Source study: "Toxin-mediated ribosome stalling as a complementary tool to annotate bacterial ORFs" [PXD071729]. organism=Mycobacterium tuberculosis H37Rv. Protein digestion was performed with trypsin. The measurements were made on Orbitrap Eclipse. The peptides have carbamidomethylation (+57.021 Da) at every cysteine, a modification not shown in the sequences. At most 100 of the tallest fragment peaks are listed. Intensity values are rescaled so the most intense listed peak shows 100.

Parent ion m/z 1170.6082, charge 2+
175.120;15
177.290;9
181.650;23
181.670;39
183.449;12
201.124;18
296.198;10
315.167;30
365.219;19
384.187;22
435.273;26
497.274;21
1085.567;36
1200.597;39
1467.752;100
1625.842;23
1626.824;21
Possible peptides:
1. LSINSLSGTPAVDLSSFTDFLR: high, 90%
Formula: C104H166N26O35; Calculated mass: 2339.2009 Da; Mass error: +0.4 ppm; Cleavages seen: 6 of 21; Protein match: Proteasome subunit beta (prcB, P9WHT9); Protein positions: 9-30; Order not fixed by the main ion series: L1-S2, I3-T9, P10-V12, L14-D19, F20-L21
Ion assignments:
- 175.120: y1
- 201.124: b2
- 296.198: b3-H2O
- 315.167: int(SIN)
- 435.273: y3
- 497.274: b5-H2O
- 1085.567: y9
- 1200.597: y10
- 1467.752: y13